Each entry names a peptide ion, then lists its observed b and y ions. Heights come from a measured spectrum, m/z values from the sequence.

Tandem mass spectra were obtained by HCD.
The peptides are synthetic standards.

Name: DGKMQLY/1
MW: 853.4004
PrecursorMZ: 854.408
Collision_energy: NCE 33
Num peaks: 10
173.0557 50 b2
182.0812 280 y1
295.1652 120 y2
301.1506 529 b3
423.2238 80 y3
432.1911 999 b4
554.2643 40 y4
560.2497 799 b5
673.3338 629 b6
682.3593 70 y5

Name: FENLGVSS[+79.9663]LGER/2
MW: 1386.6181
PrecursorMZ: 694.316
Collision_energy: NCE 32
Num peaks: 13
175.1190 310 y1
277.1183 999 b2
304.1616 90 y2
361.1830 160 y3
391.1612 929 b3
474.2671 220 y4
504.2453 140 b4
561.2667 110 b5
728.2975 190 y6
827.3658 150 y7
884.3873 809 y8
997.4714 170 y9
1111.5143 120 y10

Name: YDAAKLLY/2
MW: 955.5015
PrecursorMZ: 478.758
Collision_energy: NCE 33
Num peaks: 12
182.0812 939 y1
279.0975 999 b2
295.1652 250 y2
350.1347 190 b3
421.1718 120 b4
536.3442 240 y4
549.2667 80 b5
607.3813 180 y5
662.3508 370 b6
678.4185 380 y6
775.4349 170 b7
793.4454 380 y7

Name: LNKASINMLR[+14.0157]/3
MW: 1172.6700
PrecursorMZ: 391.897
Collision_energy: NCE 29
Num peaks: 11
189.1346 679 y1
217.1332 50 y3(2+)
228.1343 130 b2
302.2187 589 y2
433.2592 599 y3
473.7787 130 y8(2+)
514.2984 440 b5
547.3021 999 y4
660.3862 110 y5
747.4182 519 y6
818.4553 689 y7

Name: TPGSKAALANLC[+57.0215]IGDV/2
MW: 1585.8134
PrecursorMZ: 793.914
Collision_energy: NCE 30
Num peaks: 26
118.0863 190 y1
199.1077 140 b2
233.1132 400 y2
256.1292 50 b3
290.1347 220 y3
343.1612 70 b4
403.2187 559 y4
456.2509 609 b10(2+)
471.2562 140 b5
512.7929 979 b11(2+)
542.2933 250 b6
563.2494 420 y5
592.8082 629 b12(2+)
613.3304 280 b7
649.3503 100 b13(2+)
677.8610 40 b14(2+)
726.4145 490 b8
735.3745 300 b15(2+)
743.3901 80 y15(2+)
797.4516 549 b9
861.4135 140 y8
911.4945 689 b10
974.4976 260 y9
1024.5786 999 b11
1184.6093 549 b12
1297.6932 80 b13

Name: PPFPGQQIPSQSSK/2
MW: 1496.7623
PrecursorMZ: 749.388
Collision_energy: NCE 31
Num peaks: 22
147.1128 130 y1
195.1128 87 b2
234.1448 217 y2
321.1768 304 y3
342.1812 348 b3
449.2354 43 y4
536.2675 87 y5
578.8015 434 y11(2+)
624.3140 87 b6
633.3203 999 y6
652.3357 217 y12(2+)
700.8621 174 y13(2+)
746.4043 130 y7
752.3726 261 b7
865.4567 782 b8
874.4629 43 y8
1049.5415 87 b10
1059.5430 87 y10
1156.5957 521 y11
1177.6000 87 b11
1264.6321 43 b12
1303.6641 87 y12

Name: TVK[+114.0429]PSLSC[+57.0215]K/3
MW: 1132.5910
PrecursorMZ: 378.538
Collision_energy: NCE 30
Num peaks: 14
147.1128 260 y1
197.5914 30 y3(2+)
201.1234 380 b2
222.1343 140 b3(2+)
307.1435 450 y2
346.1758 350 y6(2+)
394.1755 969 y3
443.2613 230 b3
467.2448 280 y7(2+)
507.2596 370 y4
540.3140 40 b4
594.2916 699 y5
627.3461 50 b5
691.3444 999 y6

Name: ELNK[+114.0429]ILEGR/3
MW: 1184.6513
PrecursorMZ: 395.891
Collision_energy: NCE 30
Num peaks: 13
175.1190 100 y1
232.1404 360 y2
237.6372 30 y4(2+)
243.1339 50 b2
300.1610 30 b4(2+)
361.1830 649 y3
415.2481 10 y6(2+)
474.2671 999 y4
506.2771 10 b8(2+)
587.3511 190 y5
599.3148 30 b4
712.3988 20 b5
829.4890 20 y6

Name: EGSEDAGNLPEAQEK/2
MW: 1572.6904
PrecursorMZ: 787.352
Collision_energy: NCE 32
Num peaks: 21
147.1128 40 y1
187.0713 50 b2
274.1034 40 b3
276.1554 70 y2
403.1460 40 b4
404.2140 70 y3
475.2511 230 y4
518.1729 20 b5
586.2831 20 y11(2+)
589.2100 10 b6
604.2937 70 y5
646.2314 20 b7
701.3464 999 y6
760.2744 20 b8
814.4305 210 y7
873.3585 40 b9
928.4734 80 y8
985.4949 340 y9
1056.5320 150 y10
1171.5590 130 y11
1300.6016 10 y12

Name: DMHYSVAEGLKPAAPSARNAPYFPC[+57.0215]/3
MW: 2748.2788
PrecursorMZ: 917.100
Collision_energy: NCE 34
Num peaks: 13
179.0485 270 y1
276.1013 999 y2
384.1336 380 b3
423.1697 80 y3
547.1970 120 b4
634.2289 90 b5
733.2974 50 b6
804.3345 50 b7
933.3771 40 b8
990.3986 70 b9
1103.4827 40 b10
1164.0656 20 b22(2+)
1279.5889 60 y11

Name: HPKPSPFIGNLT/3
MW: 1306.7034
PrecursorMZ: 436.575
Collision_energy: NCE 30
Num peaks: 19
120.0655 999 y1
233.1496 70 y2
235.1190 190 b2
274.1530 20 b5(2+)
322.6794 40 b6(2+)
363.2139 40 b3
396.2136 430 b7(2+)
452.7556 270 b8(2+)
481.2664 180 b9(2+)
517.2980 10 y5
538.2878 310 b10(2+)
547.2987 80 b5
585.8295 20 y11(2+)
594.8298 40 b11(2+)
791.4199 140 b7
848.4512 100 y8
904.5040 30 b8
961.5254 90 b9
1075.5684 110 b10